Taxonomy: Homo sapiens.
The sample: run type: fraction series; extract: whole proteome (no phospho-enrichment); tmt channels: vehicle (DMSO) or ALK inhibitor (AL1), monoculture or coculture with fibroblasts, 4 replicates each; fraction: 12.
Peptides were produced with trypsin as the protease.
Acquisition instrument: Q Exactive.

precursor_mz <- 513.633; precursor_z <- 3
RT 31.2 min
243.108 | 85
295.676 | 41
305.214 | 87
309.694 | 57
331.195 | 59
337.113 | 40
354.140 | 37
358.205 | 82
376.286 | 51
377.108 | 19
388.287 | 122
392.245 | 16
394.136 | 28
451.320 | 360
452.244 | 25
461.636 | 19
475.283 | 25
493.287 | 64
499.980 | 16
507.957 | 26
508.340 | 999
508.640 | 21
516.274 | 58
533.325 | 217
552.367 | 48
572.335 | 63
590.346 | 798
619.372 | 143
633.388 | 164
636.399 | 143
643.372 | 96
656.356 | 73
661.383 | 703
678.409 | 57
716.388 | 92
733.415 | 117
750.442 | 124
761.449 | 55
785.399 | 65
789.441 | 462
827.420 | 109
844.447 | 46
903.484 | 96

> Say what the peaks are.
| m/z | ion |
|---|---|
| 243.108 | internal-QN |
| 305.214 | whole tag |
| 376.286 | a1 |
| 451.320 | y1 |
| 507.957 | precursor-NH3+++ |
| 508.340 | y2 |
| 533.325 | b2 |
| 572.335 | b3-H2O |
| 590.346 | b3 |
| 619.372 | y3-NH3 |
| 633.388 | a4 |
| 636.399 | y3 |
| 643.372 | b4-H2O |
| 661.383 | b4 |
| 733.415 | y4-NH3 |
| 750.442 | y4 |
| 761.449 | a5 |
| 789.441 | b5 |
| 903.484 | b6 |

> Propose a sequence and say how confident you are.
1) (+304.21)-VEGAQNQGK(+304.21): 99%

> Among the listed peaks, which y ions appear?
y1, y2, y3 and y4.

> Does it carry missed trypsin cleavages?
There are none.

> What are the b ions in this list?
b2, b3, b4, b5 and b6.

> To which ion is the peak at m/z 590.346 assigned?
m/z 590.346 is labelled b3, which refers to the first 3 residues (VEG), charge 1+.